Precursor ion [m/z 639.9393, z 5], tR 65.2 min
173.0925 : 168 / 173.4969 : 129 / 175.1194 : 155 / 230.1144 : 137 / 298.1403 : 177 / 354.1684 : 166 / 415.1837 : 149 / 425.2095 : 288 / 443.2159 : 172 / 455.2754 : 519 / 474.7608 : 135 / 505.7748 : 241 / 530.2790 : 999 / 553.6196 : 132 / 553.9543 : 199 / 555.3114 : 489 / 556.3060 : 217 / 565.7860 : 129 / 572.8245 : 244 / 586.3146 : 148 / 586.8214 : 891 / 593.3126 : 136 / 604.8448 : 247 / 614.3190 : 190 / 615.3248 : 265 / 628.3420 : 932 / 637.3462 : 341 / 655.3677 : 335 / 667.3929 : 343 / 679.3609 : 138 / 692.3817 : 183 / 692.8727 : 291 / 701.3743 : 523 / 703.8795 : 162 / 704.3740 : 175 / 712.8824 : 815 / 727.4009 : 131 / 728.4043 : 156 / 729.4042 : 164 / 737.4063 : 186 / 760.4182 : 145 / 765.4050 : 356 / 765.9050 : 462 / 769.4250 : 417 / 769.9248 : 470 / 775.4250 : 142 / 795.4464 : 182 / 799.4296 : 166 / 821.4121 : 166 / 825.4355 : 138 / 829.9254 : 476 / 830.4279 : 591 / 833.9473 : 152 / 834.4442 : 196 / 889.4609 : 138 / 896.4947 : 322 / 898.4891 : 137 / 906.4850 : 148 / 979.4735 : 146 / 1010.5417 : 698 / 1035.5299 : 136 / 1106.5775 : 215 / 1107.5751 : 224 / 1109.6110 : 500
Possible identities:
* RGAGIPGQHGQITQQELDTVVNTQHEILR | 99%
Modified residues: none; Chemical formula: C135H223N45O45; Calculated monoisotopic mass: 3194.6545 Da; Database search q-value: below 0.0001; From protein: Lectin, mannose binding 1 (LMAN1, F1SMS8); Organism: Sus scrofa; Order taken from the database: R1-I5, P6-Q8, H9-Q11, E26-L28
Assigned peaks: y1 = 175.1194 | int. TQ = 230.1144 | b5 = 455.2754 | y8++ = 505.7748 | b11++ = 530.2790 | b16+++ = 553.6196 | b16+++ isotope = 553.9543 | y9++ = 555.3114 | y14+++ = 556.3060 | b12++ = 586.8214 | y10++ = 604.8448 | b13-H2O++ = 628.3420 | b13++ = 637.3462 | y11++ = 655.3677 | y5 = 667.3929 | b14++ = 701.3743 | y12-H2O++ = 703.8795 | y12-NH3++ = 704.3740 | y12++ = 712.8824 | b8 = 737.4063 | y13-H2O++ = 760.4182 | b15++ = 765.4050 | b15++ isotope = 765.9050 | y13++ = 769.4250 | y13++ isotope = 769.9248 | y6 = 795.4464 | b16-NH3++ = 821.4121 | y14-NH3++ = 825.4355 | b16++ = 829.9254 | b16++ isotope = 830.4279 | y14++ = 833.9473 | y14++ isotope = 834.4442 | b25+++ = 889.4609 | y7 = 896.4947 | y8 = 1010.5417 | b20-NH3++ = 1035.5299 | y9 = 1109.6110

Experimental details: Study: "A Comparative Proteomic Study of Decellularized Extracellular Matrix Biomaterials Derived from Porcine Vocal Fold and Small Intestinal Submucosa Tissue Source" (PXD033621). The sample is from Sus scrofa. Sample conditions: material: vocal fold; treatment: decellularized. The digesting enzyme was trypsin. The experiment used Orbitrap Fusion as its mass spectrometer.